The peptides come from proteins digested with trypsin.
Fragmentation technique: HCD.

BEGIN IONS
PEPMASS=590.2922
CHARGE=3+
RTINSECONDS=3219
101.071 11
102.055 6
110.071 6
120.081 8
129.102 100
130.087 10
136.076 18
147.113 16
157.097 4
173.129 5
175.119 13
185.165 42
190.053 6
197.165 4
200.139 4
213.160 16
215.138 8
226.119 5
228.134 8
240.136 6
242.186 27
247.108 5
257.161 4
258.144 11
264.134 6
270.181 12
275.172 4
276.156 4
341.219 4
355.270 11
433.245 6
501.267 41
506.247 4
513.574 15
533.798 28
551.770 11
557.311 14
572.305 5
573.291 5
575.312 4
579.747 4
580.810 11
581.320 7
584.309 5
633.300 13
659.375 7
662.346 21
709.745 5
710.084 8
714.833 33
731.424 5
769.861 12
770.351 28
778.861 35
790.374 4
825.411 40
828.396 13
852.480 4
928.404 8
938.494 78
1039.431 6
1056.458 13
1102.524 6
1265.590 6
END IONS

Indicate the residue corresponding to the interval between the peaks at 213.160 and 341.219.
Spacing 128.059 -> glutamine (Q), residue mass 128.059.

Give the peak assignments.
ion	m/z
y1	147.11
y2	276.16
y4	501.27
y9	1102.52
y9++	551.77
y10	1265.59
y10++	633.30
y11++	714.83
y12++	778.86
y13++	828.40
b2	213.16
b3	341.22
y1-H2O	129.10
y1-NH3	130.09
y2-H2O	258.14
y12-H2O++	769.86
y12-NH3++	770.35
a2	185.17
immonium Q	101.07
immonium E	102.06
immonium Y	136.08

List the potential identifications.
IVQYYGC(+57.02)LRDPQEK
Confidence: 0.99
Probable second peptide in the scan: IKLYSESLAR [z=2] - y1 175.12, b2 242.19, b3 355.27, y5 575.31, y6 662.35, y7 825.41, y8 938.49